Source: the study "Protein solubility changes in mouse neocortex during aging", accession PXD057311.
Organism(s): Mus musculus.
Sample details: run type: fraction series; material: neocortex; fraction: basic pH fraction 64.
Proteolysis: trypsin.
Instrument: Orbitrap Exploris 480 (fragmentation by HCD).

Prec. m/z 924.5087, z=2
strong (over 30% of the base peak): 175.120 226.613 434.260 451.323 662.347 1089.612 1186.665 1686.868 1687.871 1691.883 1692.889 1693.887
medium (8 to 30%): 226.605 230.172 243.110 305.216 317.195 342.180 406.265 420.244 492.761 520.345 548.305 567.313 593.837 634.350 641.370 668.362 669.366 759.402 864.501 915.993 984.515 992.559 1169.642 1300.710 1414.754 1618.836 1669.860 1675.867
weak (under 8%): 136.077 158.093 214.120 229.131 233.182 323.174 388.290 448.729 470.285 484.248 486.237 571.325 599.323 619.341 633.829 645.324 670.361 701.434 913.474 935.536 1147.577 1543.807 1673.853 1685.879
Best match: [+304.2071]-ENNPPGAYLATVAAR - 0.99
PTMs: a TMTpro tag on the N-terminus; Elemental formula: C75[13C]7H131N21[15N]2O25; Bond coverage: 10 of 14; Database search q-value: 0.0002; Protein match: Protocadherin-8 (Pcdh8, Q7TSK3); Location: 508-522; Protein's organism: Mus musculus; Precursor neutral mass: 1847.003 Da; Order taken from the database: L9-V12
Fragment annotation:
ion	m/z
immonium Y	136.077
y(1)-NH3	158.093
y(1)	175.120
y(2)-NH3	229.131
cleaved tag	305.216
y(3)	317.195
int(PPGA)	323.174
a(1)	406.265
b(1)	434.260
int(PPGAY)	486.237
b(2)	548.305
y(6)-NH3	571.325
y(12)^2	593.837
int(PPGAYL)	599.323
a(3)	634.350
b(3)-NH3	645.324
b(3)	662.347
y(7)	701.434
b(4)	759.402
y(8)	864.501
b(6)	913.474
precursor-NH3^2	915.993
y(9)	935.536
b(7)	984.515
y(10)	992.559
y(11)	1089.612
b(8)	1147.577
y(12)-NH3	1169.642
y(12)	1186.665
y(13)	1300.710
y(14)	1414.754